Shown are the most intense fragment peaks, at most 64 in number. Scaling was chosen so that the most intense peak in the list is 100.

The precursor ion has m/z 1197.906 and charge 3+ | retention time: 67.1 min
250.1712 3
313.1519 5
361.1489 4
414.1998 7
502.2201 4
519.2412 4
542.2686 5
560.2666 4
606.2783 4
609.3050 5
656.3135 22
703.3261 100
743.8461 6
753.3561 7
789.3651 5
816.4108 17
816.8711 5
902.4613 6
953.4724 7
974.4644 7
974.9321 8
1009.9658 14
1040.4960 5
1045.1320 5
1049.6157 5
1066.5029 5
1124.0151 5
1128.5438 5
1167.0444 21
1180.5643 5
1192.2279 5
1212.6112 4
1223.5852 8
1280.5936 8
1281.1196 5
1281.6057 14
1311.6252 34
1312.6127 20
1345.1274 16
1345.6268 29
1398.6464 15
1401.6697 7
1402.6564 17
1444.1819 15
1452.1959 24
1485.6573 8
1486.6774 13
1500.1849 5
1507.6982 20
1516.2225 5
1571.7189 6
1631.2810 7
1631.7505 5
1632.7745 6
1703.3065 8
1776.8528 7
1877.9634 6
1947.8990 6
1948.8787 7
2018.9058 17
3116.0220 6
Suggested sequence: SVGSTQQTLENISNIAGNGSFSSPSSSHLPSENEK isolated at M+1 (probable)
Formula: C148H236N44O60
Calculated monoisotopic mass: 3589.6768 Da
Backbone bonds with an ion: 20 of 34
Precursor neutral mass: 3590.696 Da (M+1 peak)
Order not shown by the fragments: S1-Q6, S13-N14, G17-S20, P24-S26, E32-K35
Annotation: [(703.3261, "y6"), (1311.6252, "y12"), (1345.6268, "y26++ isotope"), (1452.1959, "y28++"), (656.3135, "y12++"), (1167.0444, "y23++"), (1507.6982, "y29-NH3++"), (816.4108, "y7"), (2018.9058, "y20"), (1345.1274, "y26++"), (1398.6464, "y13"), (1009.9658, "y20++"), (1280.5936, "y25++"), (1223.5852, "y24++"), (1485.6573, "y14"), (1401.6697, "y27++"), (953.4724, "y8"), (414.1998, "b5-H2O"), (1947.8990, "y19"), (1632.7745, "y15"), (1571.7189, "y30-NH3++"), (902.4613, "b9"), (1516.2225, "y29++"), (313.1519, "b4-H2O"), (1040.4960, "y9"), (1066.5029, "y21++"), (789.3651, "b8"), (609.3050, "PSSSHL internal"), (816.8711, "y15++"), (606.2783, "y5"), (502.2201, "y4-NH3"), (519.2412, "y4"), (560.2666, "b6")]

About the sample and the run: The specimen is from Homo sapiens. The protein sample was treated with trypsin for digestion. Method used for fragmentation: HCD.